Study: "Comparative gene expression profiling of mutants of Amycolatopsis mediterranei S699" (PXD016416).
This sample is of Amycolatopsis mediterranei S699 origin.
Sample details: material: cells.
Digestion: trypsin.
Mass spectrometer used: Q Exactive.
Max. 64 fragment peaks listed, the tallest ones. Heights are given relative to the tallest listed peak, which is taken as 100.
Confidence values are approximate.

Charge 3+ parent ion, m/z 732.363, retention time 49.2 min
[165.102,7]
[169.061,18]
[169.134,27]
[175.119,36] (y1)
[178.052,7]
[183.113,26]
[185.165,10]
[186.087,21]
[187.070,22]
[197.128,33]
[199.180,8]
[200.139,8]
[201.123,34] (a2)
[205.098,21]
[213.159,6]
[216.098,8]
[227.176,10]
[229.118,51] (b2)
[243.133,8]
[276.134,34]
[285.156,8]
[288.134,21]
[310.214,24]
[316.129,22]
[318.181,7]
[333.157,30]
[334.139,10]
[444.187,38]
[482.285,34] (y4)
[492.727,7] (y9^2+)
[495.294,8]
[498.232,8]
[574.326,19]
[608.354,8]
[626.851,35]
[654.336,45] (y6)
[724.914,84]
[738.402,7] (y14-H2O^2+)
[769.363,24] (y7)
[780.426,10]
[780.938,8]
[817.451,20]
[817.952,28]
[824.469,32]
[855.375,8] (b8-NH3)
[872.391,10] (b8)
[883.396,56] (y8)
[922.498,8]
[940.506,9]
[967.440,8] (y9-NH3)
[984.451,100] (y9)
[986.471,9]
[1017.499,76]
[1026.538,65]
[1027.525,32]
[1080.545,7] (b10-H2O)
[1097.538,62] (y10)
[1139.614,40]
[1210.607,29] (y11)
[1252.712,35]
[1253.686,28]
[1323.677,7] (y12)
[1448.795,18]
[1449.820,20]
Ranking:
  LDENTEGLLLLTNDGDLGHR | probable
Mods: none | Cleavages seen: 10 of 19 | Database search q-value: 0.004 | Source protein: Pseudouridine synthase (RAM_30800, A0A9R0P1Q4) | Residues: 114-133 | Measured neutral mass: 2194.067 Da | Order taken from the database: L1-D2, E3-L8, G15-D16, L17-H19